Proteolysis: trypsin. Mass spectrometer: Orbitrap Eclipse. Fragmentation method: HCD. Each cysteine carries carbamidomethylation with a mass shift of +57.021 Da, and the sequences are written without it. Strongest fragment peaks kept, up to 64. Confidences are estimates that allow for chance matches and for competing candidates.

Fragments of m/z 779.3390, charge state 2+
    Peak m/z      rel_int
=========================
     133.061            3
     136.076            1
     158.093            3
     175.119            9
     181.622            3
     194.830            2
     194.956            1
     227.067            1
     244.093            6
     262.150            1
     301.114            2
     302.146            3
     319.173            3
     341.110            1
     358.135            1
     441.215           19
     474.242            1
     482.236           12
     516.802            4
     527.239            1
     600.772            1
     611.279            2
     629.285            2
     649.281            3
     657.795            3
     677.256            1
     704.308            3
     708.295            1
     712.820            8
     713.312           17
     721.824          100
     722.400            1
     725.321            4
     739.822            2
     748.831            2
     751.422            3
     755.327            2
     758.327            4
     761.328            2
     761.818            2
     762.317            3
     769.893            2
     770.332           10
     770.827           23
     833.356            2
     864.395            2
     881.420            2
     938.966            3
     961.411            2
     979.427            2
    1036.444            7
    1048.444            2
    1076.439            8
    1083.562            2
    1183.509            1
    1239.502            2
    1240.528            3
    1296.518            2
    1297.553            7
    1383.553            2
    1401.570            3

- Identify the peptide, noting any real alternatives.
  DQGGFGDRNEYGSR
Posterior probability: 99%
Alternatives: none close

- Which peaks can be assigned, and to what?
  {"136.076": "immonium Y", "158.093": "y(1)-NH3", "175.119": "y(1)", "227.067": "b(2)-NH3", "244.093": "b(2)", "262.150": "y(2)", "301.114": "b(3)", "302.146": "y(3)-NH3", "319.173": "y(3)", "341.110": "b(4)-NH3", "358.135": "b(4)", "441.215": "y(7)++", "482.236": "y(4)", "527.239": "y(9)++", "600.772": "y(10)++", "611.279": "y(5)", "629.285": "y(11)++", "649.281": "y(12)-NH3++", "657.795": "y(12)++", "677.256": "b(7)", "708.295": "y(6)-NH3", "712.820": "y(13)-H2O++", "713.312": "y(13)-NH3++", "721.824": "y(13)++", "725.321": "y(6)", "770.332": "precursor-H2O++", "770.827": "precursor-NH3++", "833.356": "b(8)", "864.395": "y(7)-NH3", "881.420": "y(7)", "979.427": "y(8)-NH3", "1036.444": "y(9)-NH3", "1048.444": "a(10)", "1076.439": "b(10)", "1183.509": "y(10)-NH3", "1239.502": "b(11)", "1240.528": "y(11)-NH3", "1296.518": "b(12)", "1297.553": "y(12)-NH3", "1383.553": "b(13)"}

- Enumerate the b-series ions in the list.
  b2, b3, b4, b7, b8, b10, b11, b12 and b13.